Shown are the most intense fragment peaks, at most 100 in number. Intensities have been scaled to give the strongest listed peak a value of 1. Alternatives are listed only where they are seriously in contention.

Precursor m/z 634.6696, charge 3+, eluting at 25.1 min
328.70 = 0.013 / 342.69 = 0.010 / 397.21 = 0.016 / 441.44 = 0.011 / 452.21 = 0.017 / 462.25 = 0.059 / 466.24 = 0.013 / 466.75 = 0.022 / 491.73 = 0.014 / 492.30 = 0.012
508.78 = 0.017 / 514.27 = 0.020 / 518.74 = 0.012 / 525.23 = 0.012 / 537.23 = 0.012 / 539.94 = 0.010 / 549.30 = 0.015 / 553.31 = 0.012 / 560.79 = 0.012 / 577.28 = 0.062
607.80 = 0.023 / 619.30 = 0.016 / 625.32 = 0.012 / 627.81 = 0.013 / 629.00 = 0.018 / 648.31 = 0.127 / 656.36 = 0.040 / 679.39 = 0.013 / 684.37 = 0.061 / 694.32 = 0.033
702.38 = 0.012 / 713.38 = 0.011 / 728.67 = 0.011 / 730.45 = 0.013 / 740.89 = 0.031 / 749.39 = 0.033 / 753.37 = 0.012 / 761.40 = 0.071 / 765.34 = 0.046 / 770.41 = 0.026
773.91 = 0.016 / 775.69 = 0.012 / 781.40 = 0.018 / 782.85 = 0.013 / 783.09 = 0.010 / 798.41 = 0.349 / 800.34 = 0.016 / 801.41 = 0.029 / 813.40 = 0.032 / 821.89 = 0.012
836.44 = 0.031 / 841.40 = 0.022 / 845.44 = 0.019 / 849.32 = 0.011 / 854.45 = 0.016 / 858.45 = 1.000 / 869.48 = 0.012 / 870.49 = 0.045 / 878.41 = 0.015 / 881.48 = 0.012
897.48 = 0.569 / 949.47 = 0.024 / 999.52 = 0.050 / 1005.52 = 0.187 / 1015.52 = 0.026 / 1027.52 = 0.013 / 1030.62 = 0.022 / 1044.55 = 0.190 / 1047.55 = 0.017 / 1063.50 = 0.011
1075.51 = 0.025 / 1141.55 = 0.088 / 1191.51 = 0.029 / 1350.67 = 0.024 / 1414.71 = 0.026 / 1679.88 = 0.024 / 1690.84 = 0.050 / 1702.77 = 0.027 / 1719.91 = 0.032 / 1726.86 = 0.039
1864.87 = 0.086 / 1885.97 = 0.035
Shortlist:
- ERPTSLNVFPLADGMVR (prob. 99%)
Modifications: none | Elemental formula: C83H136N24O25S | Calculated monoisotopic mass: 1900.9829 Da | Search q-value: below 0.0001 | Protein's organism: Mus musculus | Neutral mass: 1900.987 Da
What each peak is:
342.69  b6++
462.25  y4
466.24  b4-H2O
514.27  b9-NH3++
577.28  y5
629.00  p-NH3+++
648.31  y6
684.37  b6
749.39  b14++
761.40  y7
781.40  b7-NH3
798.41  b7
858.45  y8
869.48  a8
897.48  b8
1005.52  y9
1027.52  b9-NH3
1044.55  b9

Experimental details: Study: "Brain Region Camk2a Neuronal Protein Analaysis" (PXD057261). The sample was prepared from Mus musculus. Sample details: extract: BONCAT-labelled protein enrichment (DBCO beads). Proteolysis was carried out with trypsin. MS instrument: timsTOF Pro.